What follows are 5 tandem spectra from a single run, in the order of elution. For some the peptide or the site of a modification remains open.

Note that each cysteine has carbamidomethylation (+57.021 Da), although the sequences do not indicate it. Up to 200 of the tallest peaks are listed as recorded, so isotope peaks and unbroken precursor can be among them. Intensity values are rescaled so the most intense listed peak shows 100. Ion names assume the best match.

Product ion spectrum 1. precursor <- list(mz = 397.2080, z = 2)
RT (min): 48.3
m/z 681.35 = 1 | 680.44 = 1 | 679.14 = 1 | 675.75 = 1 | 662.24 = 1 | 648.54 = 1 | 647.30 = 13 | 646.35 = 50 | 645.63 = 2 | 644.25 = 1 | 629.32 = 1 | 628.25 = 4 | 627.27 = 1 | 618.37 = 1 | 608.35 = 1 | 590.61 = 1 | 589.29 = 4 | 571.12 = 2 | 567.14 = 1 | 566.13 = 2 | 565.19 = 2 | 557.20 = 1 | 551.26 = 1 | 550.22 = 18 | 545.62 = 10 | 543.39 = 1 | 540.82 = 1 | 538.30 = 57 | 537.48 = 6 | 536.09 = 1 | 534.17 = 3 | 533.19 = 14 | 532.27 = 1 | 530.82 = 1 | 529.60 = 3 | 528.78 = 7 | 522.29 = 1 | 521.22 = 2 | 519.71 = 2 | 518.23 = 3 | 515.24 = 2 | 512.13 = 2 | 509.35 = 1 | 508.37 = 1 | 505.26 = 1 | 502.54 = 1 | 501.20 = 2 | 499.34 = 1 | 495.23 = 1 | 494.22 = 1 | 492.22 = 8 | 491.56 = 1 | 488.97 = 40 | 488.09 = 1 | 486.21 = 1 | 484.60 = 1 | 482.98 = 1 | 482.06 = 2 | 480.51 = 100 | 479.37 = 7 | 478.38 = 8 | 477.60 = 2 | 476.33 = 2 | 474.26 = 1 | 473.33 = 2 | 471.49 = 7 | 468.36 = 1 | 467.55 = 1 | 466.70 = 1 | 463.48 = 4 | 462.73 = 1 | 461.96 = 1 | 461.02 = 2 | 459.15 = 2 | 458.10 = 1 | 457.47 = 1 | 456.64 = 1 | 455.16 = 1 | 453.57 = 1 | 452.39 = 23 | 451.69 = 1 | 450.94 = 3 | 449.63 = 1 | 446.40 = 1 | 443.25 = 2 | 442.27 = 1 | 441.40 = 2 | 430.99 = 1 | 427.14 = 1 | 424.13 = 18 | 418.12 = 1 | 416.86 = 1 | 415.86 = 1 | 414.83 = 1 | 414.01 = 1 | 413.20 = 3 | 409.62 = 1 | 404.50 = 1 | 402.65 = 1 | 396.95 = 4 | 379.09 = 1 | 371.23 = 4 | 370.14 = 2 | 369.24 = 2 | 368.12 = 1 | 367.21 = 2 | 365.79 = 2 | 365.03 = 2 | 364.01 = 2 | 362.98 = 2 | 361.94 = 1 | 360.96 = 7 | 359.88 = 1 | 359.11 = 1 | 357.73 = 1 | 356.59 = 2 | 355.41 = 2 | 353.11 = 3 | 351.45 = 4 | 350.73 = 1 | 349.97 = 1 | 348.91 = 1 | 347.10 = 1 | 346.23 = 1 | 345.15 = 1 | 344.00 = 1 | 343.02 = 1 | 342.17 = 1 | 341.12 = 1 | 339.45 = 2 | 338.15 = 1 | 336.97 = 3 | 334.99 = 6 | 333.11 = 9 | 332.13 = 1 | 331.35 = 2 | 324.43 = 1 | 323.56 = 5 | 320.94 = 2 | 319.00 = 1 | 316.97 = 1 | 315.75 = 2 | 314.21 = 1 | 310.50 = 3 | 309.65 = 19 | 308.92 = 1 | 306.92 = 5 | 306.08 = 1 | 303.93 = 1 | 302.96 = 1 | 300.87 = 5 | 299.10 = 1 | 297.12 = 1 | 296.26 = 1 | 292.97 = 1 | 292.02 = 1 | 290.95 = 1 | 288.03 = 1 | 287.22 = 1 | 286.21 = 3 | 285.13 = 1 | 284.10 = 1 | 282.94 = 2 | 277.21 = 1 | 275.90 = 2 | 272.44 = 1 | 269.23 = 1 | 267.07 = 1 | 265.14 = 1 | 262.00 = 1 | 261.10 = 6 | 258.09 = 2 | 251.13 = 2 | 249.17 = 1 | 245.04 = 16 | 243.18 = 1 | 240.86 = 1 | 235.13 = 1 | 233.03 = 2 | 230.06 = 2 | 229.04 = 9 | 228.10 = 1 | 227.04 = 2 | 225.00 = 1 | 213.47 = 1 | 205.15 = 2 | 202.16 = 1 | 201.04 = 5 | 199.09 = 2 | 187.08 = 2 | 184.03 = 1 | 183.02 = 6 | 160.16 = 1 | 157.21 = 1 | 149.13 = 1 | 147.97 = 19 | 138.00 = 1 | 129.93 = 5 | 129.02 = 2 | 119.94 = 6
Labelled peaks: immonium F 119.94, y1-H2O 129.93, y1 147.97, y2 261.10, b3 333.11, y5 518.23, b5 533.19, b5 isotope 534.17, b6-H2O 628.25, b6-H2O isotope 629.32, b6 646.35, b6 isotope 647.30
Proposed peptides:
1) KFGEAIE - unlikely
Neutral mass: 792.401 Da

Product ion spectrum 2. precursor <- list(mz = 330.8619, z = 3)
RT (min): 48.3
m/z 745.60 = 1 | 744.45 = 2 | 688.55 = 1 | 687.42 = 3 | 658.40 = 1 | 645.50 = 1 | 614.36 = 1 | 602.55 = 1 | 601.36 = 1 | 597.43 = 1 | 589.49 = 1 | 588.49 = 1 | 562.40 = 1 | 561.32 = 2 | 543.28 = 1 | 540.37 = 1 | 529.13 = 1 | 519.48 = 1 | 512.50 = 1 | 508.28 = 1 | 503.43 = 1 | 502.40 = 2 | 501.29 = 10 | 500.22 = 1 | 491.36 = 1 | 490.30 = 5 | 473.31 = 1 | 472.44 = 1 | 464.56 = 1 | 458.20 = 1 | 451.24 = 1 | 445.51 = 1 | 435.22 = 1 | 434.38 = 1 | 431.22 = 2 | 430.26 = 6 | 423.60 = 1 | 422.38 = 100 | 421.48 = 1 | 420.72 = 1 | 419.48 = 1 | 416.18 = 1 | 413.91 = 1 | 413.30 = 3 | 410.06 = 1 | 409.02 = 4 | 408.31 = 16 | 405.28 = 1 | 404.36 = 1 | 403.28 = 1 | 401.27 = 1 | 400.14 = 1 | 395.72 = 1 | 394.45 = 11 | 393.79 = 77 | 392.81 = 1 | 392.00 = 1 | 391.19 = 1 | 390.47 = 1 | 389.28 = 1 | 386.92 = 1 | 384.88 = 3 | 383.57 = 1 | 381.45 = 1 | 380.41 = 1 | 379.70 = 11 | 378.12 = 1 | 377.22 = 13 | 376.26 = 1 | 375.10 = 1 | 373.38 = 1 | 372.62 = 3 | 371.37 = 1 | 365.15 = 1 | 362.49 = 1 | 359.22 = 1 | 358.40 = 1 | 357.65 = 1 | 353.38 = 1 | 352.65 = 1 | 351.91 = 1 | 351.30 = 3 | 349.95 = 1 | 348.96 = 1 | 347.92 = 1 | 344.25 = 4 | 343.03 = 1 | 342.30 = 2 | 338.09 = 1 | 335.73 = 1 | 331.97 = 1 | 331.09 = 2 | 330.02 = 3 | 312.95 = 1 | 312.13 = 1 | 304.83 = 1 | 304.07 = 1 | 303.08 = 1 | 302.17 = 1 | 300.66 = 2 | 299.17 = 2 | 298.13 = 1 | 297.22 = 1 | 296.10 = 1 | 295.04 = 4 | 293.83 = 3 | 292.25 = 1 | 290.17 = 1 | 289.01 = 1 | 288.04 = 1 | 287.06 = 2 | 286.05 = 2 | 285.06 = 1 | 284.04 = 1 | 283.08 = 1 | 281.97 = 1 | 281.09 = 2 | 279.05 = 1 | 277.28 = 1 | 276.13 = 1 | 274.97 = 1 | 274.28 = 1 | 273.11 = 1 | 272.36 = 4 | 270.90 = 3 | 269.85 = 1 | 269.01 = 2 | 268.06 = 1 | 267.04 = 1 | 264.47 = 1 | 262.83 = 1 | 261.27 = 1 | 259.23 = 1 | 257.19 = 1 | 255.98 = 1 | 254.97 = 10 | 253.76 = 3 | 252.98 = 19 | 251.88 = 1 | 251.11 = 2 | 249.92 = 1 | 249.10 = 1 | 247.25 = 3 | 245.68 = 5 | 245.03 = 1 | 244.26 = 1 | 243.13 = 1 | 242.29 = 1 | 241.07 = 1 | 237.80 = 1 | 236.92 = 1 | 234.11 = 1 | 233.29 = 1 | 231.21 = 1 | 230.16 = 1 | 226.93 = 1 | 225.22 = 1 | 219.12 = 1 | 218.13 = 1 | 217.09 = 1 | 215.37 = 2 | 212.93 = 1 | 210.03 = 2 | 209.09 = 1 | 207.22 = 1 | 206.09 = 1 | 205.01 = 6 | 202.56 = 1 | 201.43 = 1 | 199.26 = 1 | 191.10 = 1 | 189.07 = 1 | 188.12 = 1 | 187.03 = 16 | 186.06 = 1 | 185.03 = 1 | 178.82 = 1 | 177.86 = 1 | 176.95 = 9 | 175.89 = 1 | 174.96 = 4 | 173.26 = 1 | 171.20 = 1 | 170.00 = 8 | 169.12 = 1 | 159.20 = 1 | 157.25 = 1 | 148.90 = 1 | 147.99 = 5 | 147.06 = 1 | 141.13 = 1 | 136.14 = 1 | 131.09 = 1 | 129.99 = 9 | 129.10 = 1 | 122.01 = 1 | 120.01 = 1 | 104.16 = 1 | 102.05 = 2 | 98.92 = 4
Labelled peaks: none
Proposed peptides: none found
Neutral mass: 989.564 Da

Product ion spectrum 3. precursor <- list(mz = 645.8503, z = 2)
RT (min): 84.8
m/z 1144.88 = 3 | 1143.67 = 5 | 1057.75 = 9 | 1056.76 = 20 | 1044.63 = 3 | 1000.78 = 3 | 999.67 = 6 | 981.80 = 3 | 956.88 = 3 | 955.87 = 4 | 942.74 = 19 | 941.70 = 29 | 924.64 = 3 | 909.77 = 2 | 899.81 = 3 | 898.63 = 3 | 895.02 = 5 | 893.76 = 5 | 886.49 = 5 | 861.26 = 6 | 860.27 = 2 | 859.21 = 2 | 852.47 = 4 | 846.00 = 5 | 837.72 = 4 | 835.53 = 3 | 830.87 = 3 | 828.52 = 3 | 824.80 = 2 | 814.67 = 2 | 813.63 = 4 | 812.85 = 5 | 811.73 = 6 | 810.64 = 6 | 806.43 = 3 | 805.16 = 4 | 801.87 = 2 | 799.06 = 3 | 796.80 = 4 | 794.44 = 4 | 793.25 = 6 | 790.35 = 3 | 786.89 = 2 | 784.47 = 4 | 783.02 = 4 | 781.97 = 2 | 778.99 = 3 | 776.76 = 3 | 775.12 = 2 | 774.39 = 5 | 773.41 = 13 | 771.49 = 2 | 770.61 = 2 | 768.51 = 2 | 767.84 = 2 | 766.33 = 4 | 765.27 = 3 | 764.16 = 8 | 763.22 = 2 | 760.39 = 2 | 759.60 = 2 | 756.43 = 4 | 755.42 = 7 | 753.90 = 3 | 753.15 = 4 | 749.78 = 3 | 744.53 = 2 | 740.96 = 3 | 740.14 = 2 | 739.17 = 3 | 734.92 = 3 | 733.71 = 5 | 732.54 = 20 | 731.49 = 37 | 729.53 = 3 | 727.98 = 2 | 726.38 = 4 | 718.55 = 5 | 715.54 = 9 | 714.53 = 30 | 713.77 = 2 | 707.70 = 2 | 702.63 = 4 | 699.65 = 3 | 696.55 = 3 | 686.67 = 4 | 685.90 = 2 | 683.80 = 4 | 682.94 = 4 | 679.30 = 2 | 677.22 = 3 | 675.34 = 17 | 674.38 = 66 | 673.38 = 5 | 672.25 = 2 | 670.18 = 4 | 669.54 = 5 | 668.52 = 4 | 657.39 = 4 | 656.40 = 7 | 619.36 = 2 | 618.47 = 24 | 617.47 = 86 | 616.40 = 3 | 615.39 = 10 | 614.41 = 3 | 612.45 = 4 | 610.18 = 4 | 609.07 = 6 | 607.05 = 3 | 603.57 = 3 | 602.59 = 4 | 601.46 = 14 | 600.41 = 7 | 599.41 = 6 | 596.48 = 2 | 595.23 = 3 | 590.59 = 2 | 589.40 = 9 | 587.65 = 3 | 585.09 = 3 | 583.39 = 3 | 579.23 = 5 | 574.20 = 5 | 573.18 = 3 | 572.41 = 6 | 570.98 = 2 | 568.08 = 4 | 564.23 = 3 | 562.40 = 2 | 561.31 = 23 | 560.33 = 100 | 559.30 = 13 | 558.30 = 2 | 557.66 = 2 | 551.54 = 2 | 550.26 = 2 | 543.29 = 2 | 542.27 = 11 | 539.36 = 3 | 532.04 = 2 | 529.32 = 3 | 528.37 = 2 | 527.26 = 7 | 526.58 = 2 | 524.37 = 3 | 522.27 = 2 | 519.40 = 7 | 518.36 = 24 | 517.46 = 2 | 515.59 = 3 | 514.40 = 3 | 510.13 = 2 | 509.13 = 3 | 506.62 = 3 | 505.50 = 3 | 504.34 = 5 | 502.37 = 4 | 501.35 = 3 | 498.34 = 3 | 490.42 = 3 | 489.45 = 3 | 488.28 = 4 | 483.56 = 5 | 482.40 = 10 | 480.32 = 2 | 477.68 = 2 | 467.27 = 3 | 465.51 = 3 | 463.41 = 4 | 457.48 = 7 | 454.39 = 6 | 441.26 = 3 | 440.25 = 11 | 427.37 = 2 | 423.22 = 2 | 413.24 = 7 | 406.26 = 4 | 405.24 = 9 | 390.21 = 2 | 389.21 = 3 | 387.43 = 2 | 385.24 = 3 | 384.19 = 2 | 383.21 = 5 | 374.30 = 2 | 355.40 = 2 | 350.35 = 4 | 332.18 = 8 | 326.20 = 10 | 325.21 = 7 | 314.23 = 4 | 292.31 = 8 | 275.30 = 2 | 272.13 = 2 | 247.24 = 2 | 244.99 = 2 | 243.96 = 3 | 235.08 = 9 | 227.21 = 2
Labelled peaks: none
Proposed peptides: unknown
Neutral mass: 1289.686 Da

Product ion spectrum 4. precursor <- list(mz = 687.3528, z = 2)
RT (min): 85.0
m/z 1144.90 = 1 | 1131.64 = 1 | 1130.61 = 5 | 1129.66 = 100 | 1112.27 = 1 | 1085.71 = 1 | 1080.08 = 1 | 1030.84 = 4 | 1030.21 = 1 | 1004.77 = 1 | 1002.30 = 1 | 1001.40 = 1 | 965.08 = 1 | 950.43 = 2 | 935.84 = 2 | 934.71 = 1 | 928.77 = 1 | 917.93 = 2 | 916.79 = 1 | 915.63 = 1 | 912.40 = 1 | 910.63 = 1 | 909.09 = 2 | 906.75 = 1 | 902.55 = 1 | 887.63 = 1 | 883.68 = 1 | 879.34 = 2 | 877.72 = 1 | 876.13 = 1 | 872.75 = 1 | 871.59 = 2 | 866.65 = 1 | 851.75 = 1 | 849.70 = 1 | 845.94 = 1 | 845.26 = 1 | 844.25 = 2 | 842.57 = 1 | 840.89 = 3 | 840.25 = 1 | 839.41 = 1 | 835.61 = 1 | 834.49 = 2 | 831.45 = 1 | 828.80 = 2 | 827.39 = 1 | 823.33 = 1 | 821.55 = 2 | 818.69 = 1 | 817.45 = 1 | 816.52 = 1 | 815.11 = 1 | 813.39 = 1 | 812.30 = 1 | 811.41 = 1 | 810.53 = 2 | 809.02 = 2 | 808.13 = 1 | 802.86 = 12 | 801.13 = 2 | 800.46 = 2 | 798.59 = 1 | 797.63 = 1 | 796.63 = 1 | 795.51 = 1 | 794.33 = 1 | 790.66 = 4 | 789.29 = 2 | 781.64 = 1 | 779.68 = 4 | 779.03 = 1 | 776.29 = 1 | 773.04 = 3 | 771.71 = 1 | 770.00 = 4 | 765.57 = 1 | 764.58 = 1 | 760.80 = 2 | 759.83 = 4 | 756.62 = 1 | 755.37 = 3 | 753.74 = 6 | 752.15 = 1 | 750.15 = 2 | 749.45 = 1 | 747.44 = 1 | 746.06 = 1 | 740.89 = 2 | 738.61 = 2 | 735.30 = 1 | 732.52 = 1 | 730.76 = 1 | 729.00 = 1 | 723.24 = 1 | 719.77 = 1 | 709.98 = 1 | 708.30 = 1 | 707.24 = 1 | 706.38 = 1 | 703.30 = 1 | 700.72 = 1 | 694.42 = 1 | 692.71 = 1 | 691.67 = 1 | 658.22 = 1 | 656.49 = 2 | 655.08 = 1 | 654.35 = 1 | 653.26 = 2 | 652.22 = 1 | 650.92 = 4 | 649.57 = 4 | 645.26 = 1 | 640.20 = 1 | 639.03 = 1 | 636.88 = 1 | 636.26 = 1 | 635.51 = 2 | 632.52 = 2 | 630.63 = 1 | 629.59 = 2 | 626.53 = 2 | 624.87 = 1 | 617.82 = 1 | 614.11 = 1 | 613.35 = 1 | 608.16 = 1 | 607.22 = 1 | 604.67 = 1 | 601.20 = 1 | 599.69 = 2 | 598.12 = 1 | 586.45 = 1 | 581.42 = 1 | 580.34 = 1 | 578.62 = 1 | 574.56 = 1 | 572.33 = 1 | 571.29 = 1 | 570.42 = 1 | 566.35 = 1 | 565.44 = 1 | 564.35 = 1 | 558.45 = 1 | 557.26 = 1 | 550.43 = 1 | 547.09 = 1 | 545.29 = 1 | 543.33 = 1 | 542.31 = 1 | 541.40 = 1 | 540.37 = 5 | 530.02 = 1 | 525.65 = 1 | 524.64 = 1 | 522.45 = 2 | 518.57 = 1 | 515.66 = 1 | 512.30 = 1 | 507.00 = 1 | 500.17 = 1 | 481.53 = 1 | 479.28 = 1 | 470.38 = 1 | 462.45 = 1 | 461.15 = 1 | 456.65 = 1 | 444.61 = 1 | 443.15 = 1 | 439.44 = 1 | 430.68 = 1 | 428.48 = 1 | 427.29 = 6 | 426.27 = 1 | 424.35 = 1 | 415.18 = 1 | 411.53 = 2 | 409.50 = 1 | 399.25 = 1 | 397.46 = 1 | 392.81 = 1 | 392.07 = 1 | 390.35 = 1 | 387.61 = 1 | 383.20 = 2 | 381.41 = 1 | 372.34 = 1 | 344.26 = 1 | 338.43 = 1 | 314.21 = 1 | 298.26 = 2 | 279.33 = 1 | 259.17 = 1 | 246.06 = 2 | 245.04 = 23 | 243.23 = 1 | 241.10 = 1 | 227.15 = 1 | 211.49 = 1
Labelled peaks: y2 245.04, y7 802.86, b9 1030.84, b10 1129.66, b10 isotope 1130.61
Proposed peptides:
1) ITIEDMKQAVPE - likely
Neutral mass: 1372.691 Da

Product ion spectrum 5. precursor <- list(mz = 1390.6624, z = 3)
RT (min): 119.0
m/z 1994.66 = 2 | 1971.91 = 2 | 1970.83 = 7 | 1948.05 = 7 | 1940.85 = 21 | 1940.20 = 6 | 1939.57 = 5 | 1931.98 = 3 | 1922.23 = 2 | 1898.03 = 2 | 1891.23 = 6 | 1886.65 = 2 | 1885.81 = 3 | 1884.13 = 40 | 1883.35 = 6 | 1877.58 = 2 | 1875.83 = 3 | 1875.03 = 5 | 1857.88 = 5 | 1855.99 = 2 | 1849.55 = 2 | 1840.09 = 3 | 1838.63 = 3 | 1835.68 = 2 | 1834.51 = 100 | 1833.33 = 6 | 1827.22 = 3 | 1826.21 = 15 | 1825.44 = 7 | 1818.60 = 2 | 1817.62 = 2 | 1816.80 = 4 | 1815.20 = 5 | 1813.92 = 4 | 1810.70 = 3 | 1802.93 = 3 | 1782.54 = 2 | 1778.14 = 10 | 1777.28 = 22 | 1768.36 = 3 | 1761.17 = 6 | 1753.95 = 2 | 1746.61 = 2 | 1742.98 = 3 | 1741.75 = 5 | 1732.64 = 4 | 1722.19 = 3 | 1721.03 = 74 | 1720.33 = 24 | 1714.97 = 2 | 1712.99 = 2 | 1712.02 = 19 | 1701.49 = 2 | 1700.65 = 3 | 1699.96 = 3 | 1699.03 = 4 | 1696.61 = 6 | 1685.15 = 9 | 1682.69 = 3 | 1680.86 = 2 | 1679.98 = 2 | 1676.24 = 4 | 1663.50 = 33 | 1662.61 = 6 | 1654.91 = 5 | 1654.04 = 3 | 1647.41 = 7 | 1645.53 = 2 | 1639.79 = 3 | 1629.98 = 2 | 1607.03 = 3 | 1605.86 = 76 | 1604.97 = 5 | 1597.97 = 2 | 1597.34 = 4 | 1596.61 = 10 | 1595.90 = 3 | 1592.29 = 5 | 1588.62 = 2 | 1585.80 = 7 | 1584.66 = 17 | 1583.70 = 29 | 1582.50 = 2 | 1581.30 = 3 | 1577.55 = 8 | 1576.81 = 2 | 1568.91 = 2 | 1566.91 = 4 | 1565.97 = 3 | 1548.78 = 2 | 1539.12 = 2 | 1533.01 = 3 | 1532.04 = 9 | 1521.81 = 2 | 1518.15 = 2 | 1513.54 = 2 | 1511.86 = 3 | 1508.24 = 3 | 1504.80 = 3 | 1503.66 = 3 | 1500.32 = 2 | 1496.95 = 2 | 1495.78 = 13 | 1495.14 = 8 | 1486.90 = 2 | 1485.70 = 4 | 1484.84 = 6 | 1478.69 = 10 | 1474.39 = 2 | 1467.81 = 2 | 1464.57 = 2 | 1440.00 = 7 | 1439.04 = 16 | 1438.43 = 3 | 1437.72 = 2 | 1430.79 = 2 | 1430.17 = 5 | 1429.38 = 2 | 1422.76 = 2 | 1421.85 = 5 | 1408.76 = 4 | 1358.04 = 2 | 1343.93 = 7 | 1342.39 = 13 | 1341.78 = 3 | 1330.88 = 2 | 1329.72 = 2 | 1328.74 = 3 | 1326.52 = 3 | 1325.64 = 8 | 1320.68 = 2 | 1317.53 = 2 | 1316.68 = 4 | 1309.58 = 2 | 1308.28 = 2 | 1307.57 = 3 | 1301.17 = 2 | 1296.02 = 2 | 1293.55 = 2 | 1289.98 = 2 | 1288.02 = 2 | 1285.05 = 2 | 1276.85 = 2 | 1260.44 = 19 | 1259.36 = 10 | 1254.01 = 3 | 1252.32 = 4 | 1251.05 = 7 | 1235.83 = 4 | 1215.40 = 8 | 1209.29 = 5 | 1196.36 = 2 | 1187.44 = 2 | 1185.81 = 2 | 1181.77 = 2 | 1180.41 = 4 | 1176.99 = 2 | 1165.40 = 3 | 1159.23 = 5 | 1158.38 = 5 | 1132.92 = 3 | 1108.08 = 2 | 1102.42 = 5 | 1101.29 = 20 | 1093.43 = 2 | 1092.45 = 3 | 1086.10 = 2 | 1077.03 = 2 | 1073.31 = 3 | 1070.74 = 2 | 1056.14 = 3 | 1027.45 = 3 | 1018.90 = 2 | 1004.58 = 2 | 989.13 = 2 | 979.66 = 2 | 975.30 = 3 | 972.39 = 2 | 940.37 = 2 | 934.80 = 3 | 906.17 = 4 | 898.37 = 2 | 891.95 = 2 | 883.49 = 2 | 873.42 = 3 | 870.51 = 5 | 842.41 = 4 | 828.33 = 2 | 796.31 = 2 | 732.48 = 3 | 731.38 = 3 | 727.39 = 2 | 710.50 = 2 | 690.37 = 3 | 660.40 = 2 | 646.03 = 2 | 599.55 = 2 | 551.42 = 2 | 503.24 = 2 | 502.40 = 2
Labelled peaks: none
Proposed peptides: unassigned
Neutral mass: 4168.965 Da

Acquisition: This one is from Schizosaccharomyces pombe OY26. Conditions of this sample: strain: oy26; material: whole cell lysate; extract: in-gel digest with GluC. Peptides were produced with Glu-C as the protease. Mass spectrometer: LTQ Orbitrap Elite. Fragmentation method: CID. Low-resolution MS/MS; allow 0.5 m/z on fragment masses.